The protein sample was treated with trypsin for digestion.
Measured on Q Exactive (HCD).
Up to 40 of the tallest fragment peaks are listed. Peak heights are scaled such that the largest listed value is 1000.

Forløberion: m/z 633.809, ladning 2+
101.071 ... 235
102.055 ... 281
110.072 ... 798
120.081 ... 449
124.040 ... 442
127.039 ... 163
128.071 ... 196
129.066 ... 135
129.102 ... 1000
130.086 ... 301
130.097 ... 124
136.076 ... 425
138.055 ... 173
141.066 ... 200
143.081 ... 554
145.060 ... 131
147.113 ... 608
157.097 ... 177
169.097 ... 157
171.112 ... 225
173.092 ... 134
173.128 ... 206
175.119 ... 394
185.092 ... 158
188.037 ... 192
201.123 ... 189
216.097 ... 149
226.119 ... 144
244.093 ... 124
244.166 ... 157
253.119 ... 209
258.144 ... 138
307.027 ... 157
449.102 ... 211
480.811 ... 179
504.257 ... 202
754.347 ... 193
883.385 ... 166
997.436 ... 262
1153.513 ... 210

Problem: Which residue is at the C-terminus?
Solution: K (lysine).

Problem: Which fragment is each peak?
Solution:
147.113 → y1
504.257 → y4
754.347 → y6
883.385 → y7
997.436 → y8
1153.513 → y10
171.112 → b2
129.102 → y1-H2O
130.086 → y1-NH3
102.055 → imm. E
110.072 → imm. H
136.076 → imm. Y

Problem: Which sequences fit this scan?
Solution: IGVNESYHGYK, probability 99%

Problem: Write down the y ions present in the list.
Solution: y1, y4, y6, y7, y8 and y10.